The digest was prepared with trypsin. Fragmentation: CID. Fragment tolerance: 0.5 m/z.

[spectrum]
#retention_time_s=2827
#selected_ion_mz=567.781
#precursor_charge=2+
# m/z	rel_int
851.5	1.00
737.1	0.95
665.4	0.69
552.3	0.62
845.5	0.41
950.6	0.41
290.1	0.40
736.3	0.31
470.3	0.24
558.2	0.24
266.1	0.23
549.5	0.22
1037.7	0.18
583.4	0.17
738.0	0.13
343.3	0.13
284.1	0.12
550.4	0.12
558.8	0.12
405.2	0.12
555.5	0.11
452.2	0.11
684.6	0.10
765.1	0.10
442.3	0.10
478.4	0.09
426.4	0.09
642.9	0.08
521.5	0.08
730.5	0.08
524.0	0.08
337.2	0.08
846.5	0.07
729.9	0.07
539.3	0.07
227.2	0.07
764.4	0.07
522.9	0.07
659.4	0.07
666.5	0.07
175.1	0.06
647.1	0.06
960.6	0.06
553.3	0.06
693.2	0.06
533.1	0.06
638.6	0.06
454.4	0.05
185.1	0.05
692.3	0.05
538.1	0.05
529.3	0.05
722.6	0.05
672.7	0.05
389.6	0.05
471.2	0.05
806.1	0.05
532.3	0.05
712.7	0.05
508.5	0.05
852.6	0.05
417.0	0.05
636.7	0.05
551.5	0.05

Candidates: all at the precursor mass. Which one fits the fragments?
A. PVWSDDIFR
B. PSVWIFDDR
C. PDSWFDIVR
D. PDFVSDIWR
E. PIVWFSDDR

B. Matches (b and y ions) = 6 for A, 16 for B, 3 for C, 3 for D and 8 for E.

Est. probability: 99%
Annotated peaks:
mz,ion
175.1,y1
185.1,b2
266.1,b3-18
284.1,b3
290.1,y2
405.2,y3
426.4,y6^2
442.3,a4
452.2,b4-18
470.3,b4
471.2,b4 iso1
552.3,y4
553.3,y4 iso1
558.8,precursor-18^2
583.4,b5
665.4,y5
666.5,y5 iso1
730.5,b6
845.5,b7
846.5,b7 iso1
851.5,y6
852.6,y6 iso1
950.6,y7
960.6,b8
1037.7,y8